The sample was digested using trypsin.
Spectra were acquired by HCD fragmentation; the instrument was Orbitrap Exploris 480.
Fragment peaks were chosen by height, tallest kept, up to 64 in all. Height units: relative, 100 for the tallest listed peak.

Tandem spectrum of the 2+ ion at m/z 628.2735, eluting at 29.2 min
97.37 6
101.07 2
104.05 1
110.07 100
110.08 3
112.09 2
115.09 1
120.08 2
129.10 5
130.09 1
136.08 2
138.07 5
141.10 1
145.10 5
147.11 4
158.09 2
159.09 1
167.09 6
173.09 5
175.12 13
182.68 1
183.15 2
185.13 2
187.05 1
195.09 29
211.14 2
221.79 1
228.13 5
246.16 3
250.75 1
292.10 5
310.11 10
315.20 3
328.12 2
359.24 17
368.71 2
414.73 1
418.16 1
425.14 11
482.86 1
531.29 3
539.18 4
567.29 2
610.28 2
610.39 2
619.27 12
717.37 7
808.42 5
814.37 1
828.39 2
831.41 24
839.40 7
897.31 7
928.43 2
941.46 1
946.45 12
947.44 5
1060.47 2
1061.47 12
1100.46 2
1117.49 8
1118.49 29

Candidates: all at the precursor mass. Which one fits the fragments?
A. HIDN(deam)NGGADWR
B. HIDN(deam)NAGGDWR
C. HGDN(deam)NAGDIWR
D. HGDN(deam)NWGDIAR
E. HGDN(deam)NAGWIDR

Select D (HGDN(deam)NWGDIAR). b and y ions matched in the spectrum: 2 for A, 2 for B, 10 for C, 14 for D and 10 for E.

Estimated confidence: firm, 99%
Fragment assignments:
110.07 immonium H
112.09 immonium R-17
158.09 y1-17
159.09 immonium W
167.09 a2
175.12 y1
185.13 int(IA)
195.09 b2
246.16 y2
292.10 b3-18
310.11 b3
359.24 y3
425.14 b4
531.29 y5
539.18 b5
619.27 precursor-18(2+)
717.37 y6
831.41 y7
897.31 b8
928.43 y8-18
946.45 y8
1061.47 y9
1118.49 y10